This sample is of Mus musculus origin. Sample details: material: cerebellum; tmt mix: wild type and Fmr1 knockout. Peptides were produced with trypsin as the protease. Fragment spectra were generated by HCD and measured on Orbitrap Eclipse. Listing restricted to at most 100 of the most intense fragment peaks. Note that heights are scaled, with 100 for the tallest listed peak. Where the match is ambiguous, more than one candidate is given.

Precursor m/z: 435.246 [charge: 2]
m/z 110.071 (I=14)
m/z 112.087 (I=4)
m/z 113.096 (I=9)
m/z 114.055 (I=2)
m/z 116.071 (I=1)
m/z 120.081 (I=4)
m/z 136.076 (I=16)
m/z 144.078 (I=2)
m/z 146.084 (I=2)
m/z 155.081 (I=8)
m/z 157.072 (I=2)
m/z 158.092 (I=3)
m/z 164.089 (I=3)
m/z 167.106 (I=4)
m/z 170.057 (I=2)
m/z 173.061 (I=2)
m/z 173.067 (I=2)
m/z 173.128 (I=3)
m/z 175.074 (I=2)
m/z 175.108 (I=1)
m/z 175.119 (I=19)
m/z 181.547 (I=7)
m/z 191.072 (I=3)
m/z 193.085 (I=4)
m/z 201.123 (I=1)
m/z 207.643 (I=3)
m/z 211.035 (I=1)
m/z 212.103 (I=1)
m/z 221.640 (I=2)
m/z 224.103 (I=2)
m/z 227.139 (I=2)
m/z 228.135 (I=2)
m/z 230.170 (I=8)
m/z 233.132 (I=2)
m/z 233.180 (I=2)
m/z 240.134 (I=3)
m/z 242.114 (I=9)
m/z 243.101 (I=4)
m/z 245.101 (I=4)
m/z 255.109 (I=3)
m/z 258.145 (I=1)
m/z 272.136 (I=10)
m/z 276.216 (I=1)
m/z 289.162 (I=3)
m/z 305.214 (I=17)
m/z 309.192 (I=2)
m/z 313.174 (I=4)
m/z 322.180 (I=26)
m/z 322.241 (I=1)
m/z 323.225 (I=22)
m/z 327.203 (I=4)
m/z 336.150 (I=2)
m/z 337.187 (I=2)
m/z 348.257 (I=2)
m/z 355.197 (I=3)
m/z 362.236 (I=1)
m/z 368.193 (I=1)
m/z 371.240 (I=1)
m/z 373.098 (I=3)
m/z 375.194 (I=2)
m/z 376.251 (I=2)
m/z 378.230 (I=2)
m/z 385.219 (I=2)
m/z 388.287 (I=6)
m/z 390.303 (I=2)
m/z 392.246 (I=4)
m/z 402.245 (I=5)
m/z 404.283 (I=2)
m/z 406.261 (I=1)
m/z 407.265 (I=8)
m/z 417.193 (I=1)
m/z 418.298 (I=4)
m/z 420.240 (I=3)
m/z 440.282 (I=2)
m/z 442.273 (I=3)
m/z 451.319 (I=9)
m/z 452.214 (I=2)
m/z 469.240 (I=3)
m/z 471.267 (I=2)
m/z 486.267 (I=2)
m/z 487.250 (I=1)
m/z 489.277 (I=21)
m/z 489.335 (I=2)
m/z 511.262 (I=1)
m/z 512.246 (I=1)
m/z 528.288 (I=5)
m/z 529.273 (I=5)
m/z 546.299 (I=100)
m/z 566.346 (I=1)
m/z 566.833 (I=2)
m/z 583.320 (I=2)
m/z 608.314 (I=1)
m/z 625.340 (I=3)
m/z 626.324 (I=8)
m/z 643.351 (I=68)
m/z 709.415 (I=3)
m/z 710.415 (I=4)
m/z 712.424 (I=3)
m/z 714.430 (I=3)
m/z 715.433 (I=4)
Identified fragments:
- immonium R-NH3, 112.09
- b1, 114.06
- internal-PG, 155.08
- y1-NH3, 158.09
- internal-SL-CO, 173.13
- y1, 175.12
- internal-SL, 201.12
- internal-PGS-H2O, 224.10
- b2, 227.14
- internal-LN, 228.14
- internal-GSL-H2O, 240.13
- internal-PGS, 242.11
- internal-GSL, 258.15
- y2-NH3, 272.14
- y2, 289.16
- y6-H2O 2+, 313.17
- y6 2+, 322.18
- internal-LPGS, 355.20
- y3-NH3, 385.22
- y3, 402.25
- internal-PGSLN, 469.24
- y4-H2O, 471.27
- y4, 489.28
- y5-H2O, 528.29
- y5-NH3, 529.27
- y5, 546.30
- y6-H2O, 625.34
- y6-NH3, 626.32
- y6, 643.35
Likeliest peptide: [+42.0106]-ALPGSLNR
Chance of being right: 0.99
PTMs: acetylation on the N-terminus
Calculated monoisotopic mass: 868.4767 Da
Matched intensity: 57%
From protein: tRNA (guanine(10)-N(2))-methyltransferase TRMT11 (Trmt11, Q9CWH5)
Residues: 2-9
Protein's organism: Mus musculus
Precursor neutral mass: 868.477 Da
Residues whose order the peaks leave open: none